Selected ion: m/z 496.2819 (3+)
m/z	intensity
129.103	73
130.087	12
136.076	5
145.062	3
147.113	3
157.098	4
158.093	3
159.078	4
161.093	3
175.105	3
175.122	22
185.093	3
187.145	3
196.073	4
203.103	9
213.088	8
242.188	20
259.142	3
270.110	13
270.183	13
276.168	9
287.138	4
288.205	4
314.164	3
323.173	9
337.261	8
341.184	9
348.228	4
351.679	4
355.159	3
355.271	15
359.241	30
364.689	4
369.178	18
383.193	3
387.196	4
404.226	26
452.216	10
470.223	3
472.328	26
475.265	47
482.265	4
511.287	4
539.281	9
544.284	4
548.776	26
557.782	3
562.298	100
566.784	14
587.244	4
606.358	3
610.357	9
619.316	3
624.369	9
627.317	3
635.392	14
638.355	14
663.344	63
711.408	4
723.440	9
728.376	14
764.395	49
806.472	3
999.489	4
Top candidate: LKLPN(deam)GVTTSAQTR
Confidence in the match: 95%
PTMs: deamidation on N5
Molecular formula: C63H111N19O22
Fragment annotation:
129.103	73	internal GV-CO
130.087	12	?
136.076	5	?
145.062	3	?
147.113	3	?
157.098	4	internal GV
158.093	3	y1-NH3
159.078	4	internal SA
161.093	3	?
175.105	3	?
175.122	22	y1
185.093	3	internal PN(deam)-CO
187.145	3	?
196.073	4	?
203.103	9	internal TT
213.088	8	internal PN(deam)
242.188	20	b2
259.142	3	y2-NH3
270.110	13	internal PN(deam)G
270.183	13	?
276.168	9	y2
287.138	4	internal SAQ
288.205	4	?
314.164	3	?
323.173	9	y6-H2O++
337.261	8	b3-H2O
341.184	9	?
348.228	4	?
351.679	4	?
355.159	3	?
355.271	15	b3
359.241	30	?
364.689	4	?
369.178	18	internal PN(deam)GV
383.193	3	internal LPN(deam)G
387.196	4	y3-NH3
404.226	26	y3
452.216	10	?
470.223	3	internal PN(deam)GVT
472.328	26	?
475.265	47	y4
482.265	4	?
511.287	4	?
539.281	9	?
544.284	4	y5-H2O
548.776	26	?
557.782	3	y11-H2O++
562.298	100	y5
566.784	14	y11++
587.244	4	?
606.358	3	b6-H2O
610.357	9	?
619.316	3	?
624.369	9	b6
627.317	3	?
635.392	14	?
638.355	14	?
663.344	63	y6
711.408	4	?
723.440	9	b7
728.376	14	?
764.395	49	y7
806.472	3	b8-H2O
999.489	4	?

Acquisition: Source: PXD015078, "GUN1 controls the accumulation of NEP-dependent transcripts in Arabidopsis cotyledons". Organism: Arabidopsis thaliana. Experimental condition: strain: Col-0; genotype: wild type; material: seedlings (cotyledons); treatment: lincomycin; time: 6 days after sowing; extract: soluble protein fraction. The digest was prepared with trypsin. The instrument was Q Exactive.